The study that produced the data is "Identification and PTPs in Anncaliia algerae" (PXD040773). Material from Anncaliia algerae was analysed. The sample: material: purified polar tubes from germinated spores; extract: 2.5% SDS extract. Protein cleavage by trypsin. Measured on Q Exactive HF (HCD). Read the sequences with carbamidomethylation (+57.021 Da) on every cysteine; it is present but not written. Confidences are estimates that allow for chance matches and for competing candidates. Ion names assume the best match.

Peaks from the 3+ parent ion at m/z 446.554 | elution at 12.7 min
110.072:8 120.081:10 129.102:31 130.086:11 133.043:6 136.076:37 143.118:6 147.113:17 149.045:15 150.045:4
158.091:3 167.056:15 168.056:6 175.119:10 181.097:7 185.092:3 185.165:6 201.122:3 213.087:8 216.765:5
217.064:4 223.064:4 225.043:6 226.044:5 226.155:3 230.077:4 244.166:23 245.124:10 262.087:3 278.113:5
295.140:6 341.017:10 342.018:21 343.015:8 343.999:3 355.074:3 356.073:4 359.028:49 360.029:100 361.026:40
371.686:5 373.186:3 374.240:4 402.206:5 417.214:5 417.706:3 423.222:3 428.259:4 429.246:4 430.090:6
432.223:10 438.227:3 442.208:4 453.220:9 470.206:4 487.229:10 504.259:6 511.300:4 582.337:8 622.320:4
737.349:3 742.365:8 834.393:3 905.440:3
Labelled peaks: 147.113: y1 | 244.166: y2 | 622.320: y5 | 737.349: y6 | 834.393: y7 | 417.706: y7^2 | 504.259: b4 | 129.102: y1-18 | 130.086: y1-17 | 226.155: y2-18 | 373.186: b3-17 | 487.229: b4-17 | 120.081: immonium F | 136.076: immonium Y
Suggested sequence: KFNNPDNYTPK
Estimated confidence: 99%
Alternatives: none in contention
Mods: none
Chemical formula: C60H88N16O19
Theoretical neutral mass: 1336.6412 Da
Bond coverage: 5 of 10
Protein: Uncharacterized protein (H312_00432, A0A059F4P1)
Stretches of unproven order: K1-N4, N7-T9